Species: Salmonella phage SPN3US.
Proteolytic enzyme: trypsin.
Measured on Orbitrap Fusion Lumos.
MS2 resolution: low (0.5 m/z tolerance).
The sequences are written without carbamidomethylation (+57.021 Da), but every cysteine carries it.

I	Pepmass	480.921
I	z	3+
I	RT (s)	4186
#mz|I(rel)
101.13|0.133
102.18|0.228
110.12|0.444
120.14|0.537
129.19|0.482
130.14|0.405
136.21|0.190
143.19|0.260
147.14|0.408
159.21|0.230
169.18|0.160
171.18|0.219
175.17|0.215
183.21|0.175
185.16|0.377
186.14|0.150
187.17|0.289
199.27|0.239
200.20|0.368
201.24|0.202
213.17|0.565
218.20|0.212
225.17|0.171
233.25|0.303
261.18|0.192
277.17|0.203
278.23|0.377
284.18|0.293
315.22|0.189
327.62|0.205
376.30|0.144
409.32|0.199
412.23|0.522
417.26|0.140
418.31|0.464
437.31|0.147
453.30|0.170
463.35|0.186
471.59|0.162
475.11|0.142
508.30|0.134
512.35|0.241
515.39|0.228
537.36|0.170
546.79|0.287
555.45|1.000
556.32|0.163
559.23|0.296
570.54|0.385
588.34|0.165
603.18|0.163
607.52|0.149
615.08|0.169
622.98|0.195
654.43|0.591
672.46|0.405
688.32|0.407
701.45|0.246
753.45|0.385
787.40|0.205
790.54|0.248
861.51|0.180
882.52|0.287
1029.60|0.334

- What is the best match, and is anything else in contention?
  PDAQFEVVHSLAK (prob. 99%)

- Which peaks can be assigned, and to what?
  110.12  imm(H)
120.14  imm(F)
129.19  y1-18
147.14  y1
185.16  a2
200.20  y2-18
213.17  b2
218.20  y2
278.23  y5^2+
284.18  b3
327.62  y6^2+
412.23  b4
418.31  y4
475.11  parent-18^3+
512.35  b9^2+
515.39  y9^2+
537.36  y5-18
546.79  b10-18^2+
555.45  y5
556.32  y5 isotope
559.23  b5
615.08  y11^2+
654.43  y6
672.46  y12^2+
688.32  b6
753.45  y7
787.40  b7
882.52  y8
1029.60  y9

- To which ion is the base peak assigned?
  Peak m/z 555.45 -> y5: the last 5 residues (HSLAK), charge 1+.

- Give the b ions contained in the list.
  b2, b3, b4, b5, b6, b7 and b9.